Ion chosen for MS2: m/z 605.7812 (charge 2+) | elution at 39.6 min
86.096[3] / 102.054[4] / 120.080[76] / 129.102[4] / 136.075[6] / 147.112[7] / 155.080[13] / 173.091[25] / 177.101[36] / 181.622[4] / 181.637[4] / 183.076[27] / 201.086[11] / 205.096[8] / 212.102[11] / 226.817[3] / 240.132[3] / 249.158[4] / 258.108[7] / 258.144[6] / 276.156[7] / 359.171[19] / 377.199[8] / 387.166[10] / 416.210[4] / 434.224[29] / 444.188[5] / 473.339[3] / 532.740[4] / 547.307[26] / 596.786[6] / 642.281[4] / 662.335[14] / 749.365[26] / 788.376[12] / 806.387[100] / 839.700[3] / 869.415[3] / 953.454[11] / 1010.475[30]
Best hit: EAGFGSDIGTEK (0.99)
PTMs: none | Elemental formula: C51H79N13O21 | Calculated monoisotopic mass: 1209.5513 Da | Precursor error: -2.9 ppm | Explained intensity: 85% | Bonds covered: 10 of 11 | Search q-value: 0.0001 | Observed mass: 1209.548 Da | Order not fixed by the main ion series: E1-A2
Labelled peaks: immonium L/I = 86.096, a1 = 102.054, immonium F = 120.080, y1-H2O = 129.102, y1 = 147.112, a2 = 173.091, GF-CO internal = 177.101, b2-H2O = 183.076, b2 = 201.086, GF internal = 205.096, b3 = 258.108, y2-H2O = 258.144, y2 = 276.156, y3 = 377.199, b4-H2O = 387.166, y4-H2O = 416.210, y4 = 434.224, b5-H2O = 444.188, y5 = 547.307, y6 = 662.335, y7 = 749.365, y8-H2O = 788.376, y8 = 806.387, y9 = 953.454, y10 = 1010.475

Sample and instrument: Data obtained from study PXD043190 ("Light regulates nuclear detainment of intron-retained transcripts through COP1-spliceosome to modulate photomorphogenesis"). Derived from Arabidopsis thaliana. The sample: genotype: DCS1 overexpression (YFP tag); treatment: immunoprecipitation bait DCS1 (YFP tag). The digesting enzyme was trypsin. Measured on Orbitrap Fusion (HCD).